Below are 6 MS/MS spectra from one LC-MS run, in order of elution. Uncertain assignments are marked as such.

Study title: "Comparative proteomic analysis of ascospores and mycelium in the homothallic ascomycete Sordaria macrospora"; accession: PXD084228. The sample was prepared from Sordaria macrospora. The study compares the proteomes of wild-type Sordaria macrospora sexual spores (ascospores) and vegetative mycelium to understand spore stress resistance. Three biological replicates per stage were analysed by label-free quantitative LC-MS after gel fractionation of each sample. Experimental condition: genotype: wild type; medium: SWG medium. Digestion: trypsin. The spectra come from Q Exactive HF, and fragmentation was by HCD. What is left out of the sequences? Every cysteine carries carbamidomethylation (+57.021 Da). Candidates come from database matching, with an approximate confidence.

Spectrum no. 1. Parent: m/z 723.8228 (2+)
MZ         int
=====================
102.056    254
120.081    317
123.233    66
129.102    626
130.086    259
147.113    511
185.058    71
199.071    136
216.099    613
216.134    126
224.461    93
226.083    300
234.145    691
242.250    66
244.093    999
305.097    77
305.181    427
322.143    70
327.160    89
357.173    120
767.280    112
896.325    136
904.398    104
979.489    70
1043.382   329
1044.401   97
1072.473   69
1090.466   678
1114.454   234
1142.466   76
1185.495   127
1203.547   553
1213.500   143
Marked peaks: 102.056 [Imm-E], 120.081 [Imm-F], 129.102 [y1-H2O], 130.086 [y1-NH3], 147.113 [y1], 216.099 [a2], 216.134 [y2-H2O], 226.083 [b2-H2O], 234.145 [y2], 244.093 [b2], 305.181 [y3], 357.173 [b3], 767.280 [b7], 896.325 [b8], 904.398 [y8], 1043.382 [b9], 1072.473 [y10-H2O], 1090.466 [y10], 1142.466 [b10], 1203.547 [y11], 1213.500 [b11]
Proposed peptide: NELGESDEFVASK, carrying a sodium ion in place of a proton (+21.982 Da) at an undetermined site
Probability: 90%
Lower-ranked matches: nothing close
Organism: Sordaria macrospora

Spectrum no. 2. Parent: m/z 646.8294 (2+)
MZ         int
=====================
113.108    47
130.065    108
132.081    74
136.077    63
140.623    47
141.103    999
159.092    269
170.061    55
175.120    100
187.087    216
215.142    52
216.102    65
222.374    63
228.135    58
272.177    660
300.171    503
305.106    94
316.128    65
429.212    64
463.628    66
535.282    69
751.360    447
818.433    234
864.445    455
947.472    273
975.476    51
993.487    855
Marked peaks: 159.092 [Imm-W], 175.120 [y1], 272.177 [a2], 300.171 [b2], 316.128 [int WE], 429.212 [b3], 535.282 [y5], 751.360 [y7], 864.445 [y8], 975.476 [y9-H2O], 993.487 [y9]
Proposed peptide: LWELS[Formyl]TGTTTR
Probability: 65%
Lower-ranked matches: LWELST[Formyl]GTTTR, probability 20%
Organism: Sordaria macrospora

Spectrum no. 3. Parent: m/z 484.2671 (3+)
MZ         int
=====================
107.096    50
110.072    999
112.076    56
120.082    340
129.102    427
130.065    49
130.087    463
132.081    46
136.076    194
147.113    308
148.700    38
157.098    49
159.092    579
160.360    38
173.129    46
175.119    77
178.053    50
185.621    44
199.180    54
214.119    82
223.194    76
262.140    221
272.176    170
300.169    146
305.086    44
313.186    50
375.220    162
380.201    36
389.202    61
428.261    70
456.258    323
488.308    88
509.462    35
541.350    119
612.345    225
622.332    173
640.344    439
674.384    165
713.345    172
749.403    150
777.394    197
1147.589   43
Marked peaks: 110.072 [Imm-H], 129.102 [y1-H2O], 130.087 [y1-NH3], 147.113 [y1], 159.092 [Imm-W], 262.140 [y2], 272.176 [int WL-CO], 300.169 [int WL], 375.220 [y3], 380.201 [b7-H2O^2], 389.202 [b7^2], 428.261 [a4], 456.258 [b4], 488.308 [y4], 612.345 [a6], 622.332 [b6-H2O], 640.344 [b6], 674.384 [y5], 749.403 [a7], 777.394 [b7]
Proposed peptide: [Formyl]-RLSAPSHWLLDK
Probability: 45%
Lower-ranked matches: RLS[Formyl]APSHWLLDK, probability 25%; RLSAPS[Formyl]HWLLDK, probability 10%

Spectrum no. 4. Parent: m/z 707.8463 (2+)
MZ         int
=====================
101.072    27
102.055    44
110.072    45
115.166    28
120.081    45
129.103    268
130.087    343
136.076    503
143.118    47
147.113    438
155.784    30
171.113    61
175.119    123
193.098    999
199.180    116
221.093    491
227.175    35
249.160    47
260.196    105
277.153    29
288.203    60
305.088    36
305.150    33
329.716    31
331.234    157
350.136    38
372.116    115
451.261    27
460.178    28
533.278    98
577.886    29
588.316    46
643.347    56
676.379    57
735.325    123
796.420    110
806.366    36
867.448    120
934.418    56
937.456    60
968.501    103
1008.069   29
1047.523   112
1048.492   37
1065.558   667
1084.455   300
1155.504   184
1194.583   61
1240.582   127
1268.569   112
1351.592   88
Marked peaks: 102.055 [Imm-E], 129.103 [y1-H2O], 130.087 [y1-NH3], 136.076 [Imm-Y], 143.118 [int GL-CO], 147.113 [y1], 171.113 [int GL], 193.098 [a2], 221.093 [b2], 260.196 [y2], 331.234 [y3], 350.136 [b3], 533.278 [y11^2], 796.420 [y8], 867.448 [y9], 968.501 [y10], 1065.558 [y11], 1084.455 [b11], 1155.504 [b12], 1194.583 [y12], 1240.582 [a13], 1268.569 [b13]
Proposed peptide: GYEPTASGLADALK with a sodium ion in place of a proton (+21.982 Da); the site is not settled
Probability: 90%
Lower-ranked matches: nothing close
Organism: Sordaria macrospora

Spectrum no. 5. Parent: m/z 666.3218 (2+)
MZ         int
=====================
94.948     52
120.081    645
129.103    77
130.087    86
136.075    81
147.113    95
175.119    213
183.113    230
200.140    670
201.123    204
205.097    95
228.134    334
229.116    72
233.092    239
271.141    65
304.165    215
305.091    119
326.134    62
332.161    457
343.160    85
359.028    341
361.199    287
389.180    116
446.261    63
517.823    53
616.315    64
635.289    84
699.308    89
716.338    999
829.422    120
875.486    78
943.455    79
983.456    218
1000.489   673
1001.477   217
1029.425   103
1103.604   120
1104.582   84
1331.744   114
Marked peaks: 120.081 [Imm-F], 175.119 [y1], 200.140 [int NL-CO], 205.097 [a2], 228.134 [int NL], 233.092 [b2], 271.141 [int VGN], 304.165 [a3], 332.161 [b3], 361.199 [y2], 389.180 [b4], 616.315 [b6], 699.308 [y5-NH3], 716.338 [y5], 829.422 [y6], 943.455 [y7], 983.456 [y8-NH3], 1000.489 [y8]
Proposed peptide: [Formyl]-GFVGNLPEEWR
Probability: 90%
Lower-ranked matches: nothing close
Elemental formula: C61H86N16O18; Backbone bonds with an ion: 7 of 10; Organism: Sordaria macrospora

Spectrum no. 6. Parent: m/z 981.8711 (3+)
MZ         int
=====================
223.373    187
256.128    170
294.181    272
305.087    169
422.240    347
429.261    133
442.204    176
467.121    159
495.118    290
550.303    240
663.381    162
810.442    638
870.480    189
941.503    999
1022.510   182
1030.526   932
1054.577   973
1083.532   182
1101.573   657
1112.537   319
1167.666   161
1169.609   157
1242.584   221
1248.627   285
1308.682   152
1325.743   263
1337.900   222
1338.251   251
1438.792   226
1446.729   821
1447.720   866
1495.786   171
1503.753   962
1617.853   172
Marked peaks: 256.128 [int GPT], 294.181 [y2], 422.240 [y4], 550.303 [y5], 663.381 [y6], 810.442 [y7], 870.480 [b9], 941.503 [b10], 1030.526 [y9], 1054.577 [b11], 1101.573 [y10], 1167.666 [b12], 1248.627 [y11], 1325.743 [b14], 1446.729 [y13], 1447.720 [y13 isotope], 1503.753 [y14]
Proposed peptide: KVVQTEGAGALLTGIGPTFAGYFLQGAFK as its M+2 isotope
Probability: 99%
Lower-ranked matches: nothing close
Elemental formula: C138H213N33O38; Backbone bonds with an ion: 15 of 28; Organism: Sordaria macrospora